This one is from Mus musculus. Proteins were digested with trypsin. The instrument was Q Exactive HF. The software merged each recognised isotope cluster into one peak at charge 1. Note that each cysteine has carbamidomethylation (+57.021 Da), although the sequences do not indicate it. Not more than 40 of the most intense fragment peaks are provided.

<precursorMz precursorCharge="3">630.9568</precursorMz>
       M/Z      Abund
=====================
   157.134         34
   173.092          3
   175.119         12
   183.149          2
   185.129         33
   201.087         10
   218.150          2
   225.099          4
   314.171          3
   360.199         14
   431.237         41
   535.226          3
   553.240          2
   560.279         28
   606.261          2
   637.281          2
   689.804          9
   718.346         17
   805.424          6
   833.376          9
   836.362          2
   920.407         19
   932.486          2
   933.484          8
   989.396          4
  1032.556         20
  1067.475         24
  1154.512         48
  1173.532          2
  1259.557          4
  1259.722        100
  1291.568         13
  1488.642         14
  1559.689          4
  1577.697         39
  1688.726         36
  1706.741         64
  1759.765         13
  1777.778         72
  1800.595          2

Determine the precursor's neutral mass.
Take the m/z, subtract 1.00728, multiply what remains by 3, and you get 1889.849 Da.

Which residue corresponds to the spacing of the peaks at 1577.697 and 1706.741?
A residue mass of 129.043, that of glutamate (E), matches the observed gap of 129.044.

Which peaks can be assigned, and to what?
y1 175.119 | y3 360.199 | y4 431.237 | y5 560.279 | y7 718.346 | y8 833.376 | y9 920.407 | y10 1067.475 | y11 1154.512 | y12 1291.568 | y13^2+ 689.804 | y15 1577.697 | y16 1706.741 | y17 1777.778 | b2 185.129 | b3 314.171 | y12-H2O^2+ 637.281 | y14-H2O 1488.642 | y15-H2O 1559.689 | y16-H2O 1688.726 | y17-H2O 1759.765 | a2 157.134 | internal AE-CO 173.092 | internal AE 201.087 | internal SH 225.099

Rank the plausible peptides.
* LAEAQSHSFSDSAEAGQR, 99%